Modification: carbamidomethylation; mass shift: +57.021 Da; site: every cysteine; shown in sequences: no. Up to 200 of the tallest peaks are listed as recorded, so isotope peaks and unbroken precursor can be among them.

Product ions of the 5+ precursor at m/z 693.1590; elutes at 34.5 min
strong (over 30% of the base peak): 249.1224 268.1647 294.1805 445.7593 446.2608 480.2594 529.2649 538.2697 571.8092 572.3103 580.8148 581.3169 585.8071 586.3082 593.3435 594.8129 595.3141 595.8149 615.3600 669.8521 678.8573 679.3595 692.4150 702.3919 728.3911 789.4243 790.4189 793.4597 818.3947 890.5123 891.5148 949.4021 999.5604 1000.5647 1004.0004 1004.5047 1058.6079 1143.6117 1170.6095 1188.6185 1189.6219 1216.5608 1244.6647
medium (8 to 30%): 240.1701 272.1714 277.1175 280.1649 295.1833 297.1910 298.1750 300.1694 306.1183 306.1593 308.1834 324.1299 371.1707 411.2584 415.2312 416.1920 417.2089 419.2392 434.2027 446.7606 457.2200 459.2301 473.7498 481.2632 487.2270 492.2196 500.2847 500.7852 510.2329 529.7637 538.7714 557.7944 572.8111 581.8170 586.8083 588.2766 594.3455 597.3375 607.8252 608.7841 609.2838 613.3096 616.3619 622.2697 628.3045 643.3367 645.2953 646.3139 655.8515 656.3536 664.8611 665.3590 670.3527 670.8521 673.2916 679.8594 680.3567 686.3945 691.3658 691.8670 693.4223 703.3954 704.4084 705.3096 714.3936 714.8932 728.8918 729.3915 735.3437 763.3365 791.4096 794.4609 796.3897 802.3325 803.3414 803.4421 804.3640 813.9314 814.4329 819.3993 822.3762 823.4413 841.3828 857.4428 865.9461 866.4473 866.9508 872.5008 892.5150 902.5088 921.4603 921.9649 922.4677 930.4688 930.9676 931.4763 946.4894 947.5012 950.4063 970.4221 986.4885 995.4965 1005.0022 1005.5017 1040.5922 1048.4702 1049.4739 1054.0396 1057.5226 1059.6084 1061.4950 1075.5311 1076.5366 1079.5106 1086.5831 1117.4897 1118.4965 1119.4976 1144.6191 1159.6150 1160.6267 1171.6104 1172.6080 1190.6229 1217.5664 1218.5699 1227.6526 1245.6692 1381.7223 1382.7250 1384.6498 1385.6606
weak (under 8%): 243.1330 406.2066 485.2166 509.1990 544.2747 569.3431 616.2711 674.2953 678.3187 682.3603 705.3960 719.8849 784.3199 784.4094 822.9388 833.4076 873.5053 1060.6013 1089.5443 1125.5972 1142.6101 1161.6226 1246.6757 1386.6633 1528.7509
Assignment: ELKPVHCGPGIPAVFEYSVHGEPAPTVLWFK (confident, 99%)
Chemical formula: C164H241N39O42S; Mass error: -1.6 ppm; Matched intensity: 57%; Backbone bonds with an ion: 19 of 30; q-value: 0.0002; From protein: Titin (Ttn, A2ASS6); Taxon: Mus musculus
Identified fragments: 294.1805 is y(2) | 480.2594 is y(3) | 593.3435 is y(4) | 793.4597 is y(6) | 890.5123 is y(7) | 445.7593 is y(7) 2+ | 1058.6079 is y(9) | 1244.6647 is y(11) | 1381.7223 is y(12) | 691.3658 is y(12) 2+ | 784.4094 is y(14) 2+ | 865.9461 is y(15) 2+ | 930.4688 is y(16) 2+ | 1004.0004 is y(17) 2+ | 243.1330 is b(2) | 704.4084 is b(6) | 921.4603 is b(8) | 1075.5311 is b(10) | 538.2697 is b(10) 2+ | 1188.6185 is b(11) | 594.8129 is b(11) 2+ | 643.3367 is b(12) 2+ | 678.8573 is b(13) 2+ | 728.3911 is b(14) 2+ | 866.4473 is b(16) 2+ | 872.5008 is y(7)-H2O | 1040.5922 is y(9)-H2O | 682.3603 is y(12)-H2O 2+ | 995.4965 is y(17)-NH3 2+ | 686.3945 is b(6)-H2O | 1057.5226 is b(10)-H2O | 529.2649 is b(10)-H2O 2+ | 1170.6095 is b(11)-H2O | 585.8071 is b(11)-H2O 2+ | 669.8521 is b(13)-H2O 2+ | 719.8849 is b(14)-NH3 2+ | 857.4428 is b(16)-H2O 2+ | 1160.6267 is a(11) | 249.1224 is int. FE-CO | 268.1647 is int. PGI | 277.1175 is int. FE | 280.1649 is int. PTV-H2O | 298.1750 is int. PTV | 300.1694 is int. LW | 306.1183 is int. HGE-H2O | 324.1299 is int. HGE | 411.2584 is int. PTVL | 415.2312 is int. PAVF | 487.2270 is int. YSVH | 500.2847 is int. TVLW | 544.2747 is int. PAVFE | 597.3375 is int. PTVLW | 295.1833 is y(2) isotope | 446.2608 is y(7) 2+ isotope | 446.7606 is y(7) 2+ 2nd isotope | 481.2632 is y(3) isotope | 529.7637 is b(10)-H2O 2+ isotope | 538.7714 is b(10) 2+ isotope | 586.3082 is b(11)-H2O 2+ isotope | 586.8083 is b(11)-H2O 2+ 2nd isotope | 594.3455 is y(4) isotope | 595.3141 is b(11) 2+ isotope | 595.8149 is b(11) 2+ 2nd isotope | 670.3527 is b(13)-H2O 2+ isotope | 670.8521 is b(13)-H2O 2+ 2nd isotope | 679.3595 is b(13) 2+ isotope | 679.8594 is b(13) 2+ 2nd isotope | 680.3567 is b(13) 2+ 3rd isotope | 691.8670 is y(12) 2+ isotope | 728.8918 is b(14) 2+ isotope | 729.3915 is b(14) 2+ 2nd isotope | 794.4609 is y(6) isotope | 866.9508 is b(16) 2+ isotope | 873.5053 is y(7)-H2O isotope | 891.5148 is y(7) isotope | 892.5150 is y(7) 2nd isotope | 922.4677 is b(8) isotope | 930.9676 is y(16) 2+ isotope | 931.4763 is y(16) 2+ 2nd isotope | 1004.5047 is y(17) 2+ isotope | 1005.0022 is y(17) 2+ 2nd isotope | 1005.5017 is y(17) 2+ 3rd isotope | 1059.6084 is y(9) isotope | 1076.5366 is b(10) isotope | 1161.6226 is a(11) isotope | 1171.6104 is b(11)-H2O isotope | 1172.6080 is b(11)-H2O 2nd isotope | 1189.6219 is b(11) isotope | 1190.6229 is b(11) 2nd isotope | 1245.6692 is y(11) isotope | 1246.6757 is y(11) 2nd isotope | 1382.7250 is y(12) isotope

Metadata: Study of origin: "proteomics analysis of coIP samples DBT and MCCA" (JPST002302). The sample under study is from Mus musculus. Conditions of this sample: genotype: wild type; treatment: anti-MCCA antibody pull-down. The digestion used trypsin. Spectra were recorded on Q Exactive using HCD fragmentation.